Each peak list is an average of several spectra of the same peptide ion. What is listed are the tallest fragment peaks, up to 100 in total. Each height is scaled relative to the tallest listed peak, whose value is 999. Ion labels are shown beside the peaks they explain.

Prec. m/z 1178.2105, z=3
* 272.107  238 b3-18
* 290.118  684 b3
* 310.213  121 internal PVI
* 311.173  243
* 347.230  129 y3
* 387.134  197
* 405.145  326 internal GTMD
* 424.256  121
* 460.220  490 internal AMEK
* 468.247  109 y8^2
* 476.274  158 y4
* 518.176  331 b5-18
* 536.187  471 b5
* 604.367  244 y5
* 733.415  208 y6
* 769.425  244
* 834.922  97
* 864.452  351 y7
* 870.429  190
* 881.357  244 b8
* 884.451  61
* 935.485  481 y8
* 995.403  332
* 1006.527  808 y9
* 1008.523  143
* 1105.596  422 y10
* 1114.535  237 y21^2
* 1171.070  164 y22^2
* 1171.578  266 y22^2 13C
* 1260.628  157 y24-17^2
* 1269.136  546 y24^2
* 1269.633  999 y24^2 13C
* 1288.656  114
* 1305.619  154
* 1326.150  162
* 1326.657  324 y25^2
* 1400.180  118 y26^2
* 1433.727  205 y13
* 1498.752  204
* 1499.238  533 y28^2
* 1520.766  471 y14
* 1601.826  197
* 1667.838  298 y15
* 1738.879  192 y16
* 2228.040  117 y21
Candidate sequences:
* MGTMDPTFN(deam)PVITDDSAAFSEQAVAAMEKELSK	near certain
PTMs: deamidation on N9; Matched intensity: 81%; Cleavages seen: 19 of 32; Protein's organism: Escherichia coli

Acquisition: The sample was prepared from Escherichia coli. Fragmentation method: HCD.